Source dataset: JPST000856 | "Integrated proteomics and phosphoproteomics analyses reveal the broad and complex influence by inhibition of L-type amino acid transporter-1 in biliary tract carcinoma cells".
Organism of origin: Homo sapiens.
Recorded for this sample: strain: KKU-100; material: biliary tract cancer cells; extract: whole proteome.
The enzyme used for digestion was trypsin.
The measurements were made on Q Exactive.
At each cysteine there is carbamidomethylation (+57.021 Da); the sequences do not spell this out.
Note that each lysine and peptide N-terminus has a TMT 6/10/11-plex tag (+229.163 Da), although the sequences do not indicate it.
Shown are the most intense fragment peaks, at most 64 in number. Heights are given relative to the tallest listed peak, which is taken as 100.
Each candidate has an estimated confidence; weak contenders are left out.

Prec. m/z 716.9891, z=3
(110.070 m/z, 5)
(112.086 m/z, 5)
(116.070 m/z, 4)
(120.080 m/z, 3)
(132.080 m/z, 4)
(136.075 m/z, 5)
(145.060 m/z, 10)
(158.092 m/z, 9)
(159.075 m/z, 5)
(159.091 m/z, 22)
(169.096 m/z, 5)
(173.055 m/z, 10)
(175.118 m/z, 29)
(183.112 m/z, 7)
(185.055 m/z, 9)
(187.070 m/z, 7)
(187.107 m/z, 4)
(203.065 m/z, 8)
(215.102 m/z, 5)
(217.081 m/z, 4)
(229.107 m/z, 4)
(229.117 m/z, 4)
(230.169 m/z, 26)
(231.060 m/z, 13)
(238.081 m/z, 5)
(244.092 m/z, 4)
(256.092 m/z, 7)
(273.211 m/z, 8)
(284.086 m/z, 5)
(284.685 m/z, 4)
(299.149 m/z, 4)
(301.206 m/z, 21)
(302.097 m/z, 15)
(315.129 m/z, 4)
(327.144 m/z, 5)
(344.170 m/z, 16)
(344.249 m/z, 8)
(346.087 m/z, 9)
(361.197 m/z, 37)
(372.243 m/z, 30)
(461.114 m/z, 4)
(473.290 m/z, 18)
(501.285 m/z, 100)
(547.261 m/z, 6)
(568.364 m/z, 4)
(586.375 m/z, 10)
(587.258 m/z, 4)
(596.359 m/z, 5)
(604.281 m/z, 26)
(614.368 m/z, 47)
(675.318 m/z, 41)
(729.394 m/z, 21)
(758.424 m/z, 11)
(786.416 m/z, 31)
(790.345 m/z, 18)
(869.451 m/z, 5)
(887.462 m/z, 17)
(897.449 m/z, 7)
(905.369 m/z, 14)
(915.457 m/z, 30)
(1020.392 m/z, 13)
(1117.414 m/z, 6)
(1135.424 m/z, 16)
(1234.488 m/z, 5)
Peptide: AAEIN[+0.9840]GEVDDDDAGGEWR - confident
Mods: deamidation on N5
Elemental formula: C86[13C]4H134N23[15N]O37
Theoretical neutral mass: 2147.9446 Da
Bonds covered: 16 of 17
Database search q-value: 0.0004
Observed mass: 2147.945 Da
Stretches of unproven order: G15-E16
Fragment ions: 112.086 [imm(R-NH3)] | 145.060 [internal-N[+0.9840]G-CO] | 158.092 [y1-NH3] | 159.075 [internal-GE-CO] | 159.091 [imm(W)] | 173.055 [internal-N[+0.9840]G] | 175.118 [y1] | 187.070 [internal-GE] | 187.107 [internal-VD-CO] | 203.065 [internal-DD-CO] | 215.102 [internal-VD] | 229.117 [internal-IN[+0.9840]] | 230.169 [tag ion] | 231.060 [internal-DD] | 244.092 [internal-DAG] | 273.211 [a1] | 284.086 [internal-N[+0.9840]GE-H2O] | 301.206 [b1] | 302.097 [internal-N[+0.9840]GE] | 315.129 [internal-AGGE] | 344.170 [y2-NH3] | 344.249 [a2] | 346.087 [internal-DDD] | 361.197 [y2] | 372.243 [b2] | 461.114 [internal-DDDD] | 473.290 [a3] | 501.285 [b3] | 547.261 [y4] | 586.375 [a4] | 587.258 [y5-NH3] | 596.359 [b4-H2O] | 604.281 [y5] | 614.368 [b4] | 675.318 [y6] | 729.394 [b5] | 758.424 [a6] | 786.416 [b6] | 790.345 [y7] | 887.462 [a7] | 897.449 [b7-H2O] | 905.369 [y8] | 915.457 [b7] | 1020.392 [y9] | 1117.414 [y10-H2O] | 1135.424 [y10] | 1234.488 [y11]